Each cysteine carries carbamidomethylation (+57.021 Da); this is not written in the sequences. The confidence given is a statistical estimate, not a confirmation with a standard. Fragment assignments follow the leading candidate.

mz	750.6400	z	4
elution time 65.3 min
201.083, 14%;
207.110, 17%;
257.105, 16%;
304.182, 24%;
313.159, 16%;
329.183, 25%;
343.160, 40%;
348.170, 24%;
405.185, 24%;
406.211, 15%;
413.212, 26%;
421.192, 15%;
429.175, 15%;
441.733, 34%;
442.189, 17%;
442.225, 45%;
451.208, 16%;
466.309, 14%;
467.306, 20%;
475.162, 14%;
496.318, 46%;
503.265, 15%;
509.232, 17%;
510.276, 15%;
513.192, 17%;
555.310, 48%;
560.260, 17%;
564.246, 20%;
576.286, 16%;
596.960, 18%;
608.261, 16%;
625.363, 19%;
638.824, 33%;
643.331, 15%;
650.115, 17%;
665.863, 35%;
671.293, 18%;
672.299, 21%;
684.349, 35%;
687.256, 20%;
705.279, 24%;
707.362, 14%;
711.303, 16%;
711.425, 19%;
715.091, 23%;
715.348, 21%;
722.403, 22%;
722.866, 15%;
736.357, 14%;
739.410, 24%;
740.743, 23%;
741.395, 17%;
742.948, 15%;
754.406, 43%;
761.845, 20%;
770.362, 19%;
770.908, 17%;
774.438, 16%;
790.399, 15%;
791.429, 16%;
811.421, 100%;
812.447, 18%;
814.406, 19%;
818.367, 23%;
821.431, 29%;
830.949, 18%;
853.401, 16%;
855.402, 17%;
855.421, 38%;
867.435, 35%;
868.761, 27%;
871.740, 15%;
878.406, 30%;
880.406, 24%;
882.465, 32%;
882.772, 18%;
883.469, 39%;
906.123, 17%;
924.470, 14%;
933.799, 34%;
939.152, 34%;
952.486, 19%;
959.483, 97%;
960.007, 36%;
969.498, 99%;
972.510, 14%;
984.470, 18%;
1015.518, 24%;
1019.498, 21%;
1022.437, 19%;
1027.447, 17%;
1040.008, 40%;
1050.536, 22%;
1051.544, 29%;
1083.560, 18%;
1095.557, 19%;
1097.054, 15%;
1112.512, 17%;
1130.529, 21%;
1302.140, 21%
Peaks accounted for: 304.182: y5-H2O++; 441.733: y8++; 475.162: internal-DTEE; 496.318: y4; 509.232: internal-EEHL; 625.363: y5; 665.863: b12++; 722.403: b13++; 754.406: y6; 770.362: y14-NH3++; 770.908: b14-H2O++; 811.421: y7; 821.431: b15-H2O++; 882.465: y8; 906.123: y24+++; 939.152: y25+++; 952.486: y9-NH3; 959.483: b17++; 969.498: y9; 1050.536: b19-H2O++; 1095.557: y20++; 1302.140: y23++
Shortlist: {"LAVIEFHLGVNHIDTEELSAGEEHLVK": "almost certain"}
Elemental formula: C134H211N35O43
Monoisotopic mass: 2998.5400 Da
Mass error: -3.0 ppm
Backbone bonds with an ion: 13 of 26
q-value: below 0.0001
Protein: KIF-binding protein (KIFBP, Q96EK5)
Residues: 94-120
Species: Homo sapiens
Order not fixed by the main ion series: L1-A2, E5-H7, L8-H12, D14-E17, H24-K27

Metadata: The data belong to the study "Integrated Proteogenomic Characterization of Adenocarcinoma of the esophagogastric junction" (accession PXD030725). Species of origin: Homo sapiens. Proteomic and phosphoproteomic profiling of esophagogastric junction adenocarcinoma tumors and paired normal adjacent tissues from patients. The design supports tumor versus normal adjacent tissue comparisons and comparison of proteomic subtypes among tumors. Recorded for this sample: material: esophagogastric junction tissue. The proteins had been digested by trypsin. Acquisition instrument: autoflex.